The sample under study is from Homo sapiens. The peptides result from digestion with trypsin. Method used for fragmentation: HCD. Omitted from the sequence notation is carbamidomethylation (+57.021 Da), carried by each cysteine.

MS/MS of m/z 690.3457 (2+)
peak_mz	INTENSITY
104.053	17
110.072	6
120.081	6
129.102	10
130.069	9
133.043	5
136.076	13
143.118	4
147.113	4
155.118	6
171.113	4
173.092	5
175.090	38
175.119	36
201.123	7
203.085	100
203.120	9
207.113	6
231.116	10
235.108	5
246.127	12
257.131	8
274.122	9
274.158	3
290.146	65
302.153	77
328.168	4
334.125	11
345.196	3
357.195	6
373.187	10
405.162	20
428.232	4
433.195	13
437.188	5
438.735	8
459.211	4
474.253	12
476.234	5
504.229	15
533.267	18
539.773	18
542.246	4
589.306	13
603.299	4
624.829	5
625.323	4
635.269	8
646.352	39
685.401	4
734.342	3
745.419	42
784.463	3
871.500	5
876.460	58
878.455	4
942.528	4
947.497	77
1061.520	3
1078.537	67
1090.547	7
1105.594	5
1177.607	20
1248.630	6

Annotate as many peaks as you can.
175.119 is y1, 290.146 is y2, 533.267 is y4, 646.352 is y5, 745.419 is y6, 876.460 is y7, 438.735 is y7(2+), 947.497 is y8, 474.253 is y8(2+), 1078.537 is y9, 539.773 is y9(2+), 1177.607 is y10, 589.306 is y10(2+), 624.829 is y11(2+), 203.085 is b2, 302.153 is b3, 433.195 is b4, 504.229 is b5, 635.269 is b6, 734.342 is b7, 1090.547 is b10, 1061.520 is y9-NH3, 175.090 is a2, 274.158 is a3, 476.234 is a5, 143.118 is AV-CO internal, 171.113 is AV internal, 203.120 is VM-CO internal, 231.116 is VM internal, 334.125 is MAM internal, 373.187 is AVMA internal, 104.053 is immonium M

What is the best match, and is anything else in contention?
MAVMAMVIKDDR (high, 99%)

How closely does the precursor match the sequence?
We calculate m/z 690.3458, so the error is -0.2 ppm.